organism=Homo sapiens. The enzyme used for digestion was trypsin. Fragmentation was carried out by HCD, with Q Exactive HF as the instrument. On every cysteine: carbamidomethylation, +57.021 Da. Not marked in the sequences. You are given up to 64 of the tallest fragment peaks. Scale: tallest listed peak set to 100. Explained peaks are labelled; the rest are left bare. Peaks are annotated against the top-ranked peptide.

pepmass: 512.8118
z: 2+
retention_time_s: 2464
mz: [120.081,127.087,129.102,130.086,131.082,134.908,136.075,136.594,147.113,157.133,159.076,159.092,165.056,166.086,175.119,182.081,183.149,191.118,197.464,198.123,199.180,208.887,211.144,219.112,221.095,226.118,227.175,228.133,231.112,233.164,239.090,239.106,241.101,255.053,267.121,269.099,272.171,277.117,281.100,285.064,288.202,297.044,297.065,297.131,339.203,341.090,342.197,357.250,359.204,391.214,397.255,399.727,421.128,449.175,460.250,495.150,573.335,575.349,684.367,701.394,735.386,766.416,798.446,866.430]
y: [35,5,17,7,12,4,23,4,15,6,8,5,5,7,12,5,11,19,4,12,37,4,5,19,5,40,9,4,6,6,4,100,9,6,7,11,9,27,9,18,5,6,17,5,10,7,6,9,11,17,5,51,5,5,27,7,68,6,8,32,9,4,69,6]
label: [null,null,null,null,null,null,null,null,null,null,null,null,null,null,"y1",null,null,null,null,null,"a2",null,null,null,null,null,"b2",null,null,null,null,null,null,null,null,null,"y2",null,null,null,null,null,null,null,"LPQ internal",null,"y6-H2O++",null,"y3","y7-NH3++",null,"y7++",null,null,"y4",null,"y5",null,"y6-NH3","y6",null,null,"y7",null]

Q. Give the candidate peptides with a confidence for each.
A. {"LLPQLTSPR": 0.99}

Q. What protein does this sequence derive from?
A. Cullin-associated NEDD8-dissociated protein 1 (CAND1, Q86VP6), residues 180 to 188.

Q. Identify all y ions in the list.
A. y1, y2, y3, y4, y5, y6 and y7.